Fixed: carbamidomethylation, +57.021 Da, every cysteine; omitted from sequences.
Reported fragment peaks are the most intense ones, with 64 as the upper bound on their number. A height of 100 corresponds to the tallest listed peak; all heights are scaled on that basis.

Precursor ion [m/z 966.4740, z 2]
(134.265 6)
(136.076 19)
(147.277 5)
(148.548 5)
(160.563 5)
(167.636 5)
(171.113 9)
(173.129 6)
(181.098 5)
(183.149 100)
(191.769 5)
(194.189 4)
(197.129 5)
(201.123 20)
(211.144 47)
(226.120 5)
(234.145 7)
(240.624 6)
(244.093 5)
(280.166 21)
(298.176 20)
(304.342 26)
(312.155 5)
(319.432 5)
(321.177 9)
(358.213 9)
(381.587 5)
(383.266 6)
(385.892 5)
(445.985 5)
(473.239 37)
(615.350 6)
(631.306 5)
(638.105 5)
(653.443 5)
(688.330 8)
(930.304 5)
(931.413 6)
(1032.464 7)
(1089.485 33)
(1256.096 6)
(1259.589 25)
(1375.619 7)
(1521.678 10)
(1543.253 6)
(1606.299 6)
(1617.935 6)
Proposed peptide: LSPIFDGLGTENGFYSSK
Confidence in the match: 99%
Monoisotopic mass: 1930.9313 Da | Intensity explained: 43% | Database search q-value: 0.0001
Peak annotations: 473.239 = PIFD internal | 1089.485 = y10 | 1259.589 = y12 | 280.166 = b3-H2O | 201.123 = b2 | 298.176 = b3 | 136.076 = immonium Y | 1521.678 = y14 | 321.177 = y3 | 358.213 = PIF internal | 688.330 = y6 | 234.145 = y2 | 1032.464 = y9 | 931.413 = y8 | 173.129 = a2 | 631.306 = y5

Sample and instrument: The enzyme used for digestion was trypsin. Analysis was carried out on Q Exactive.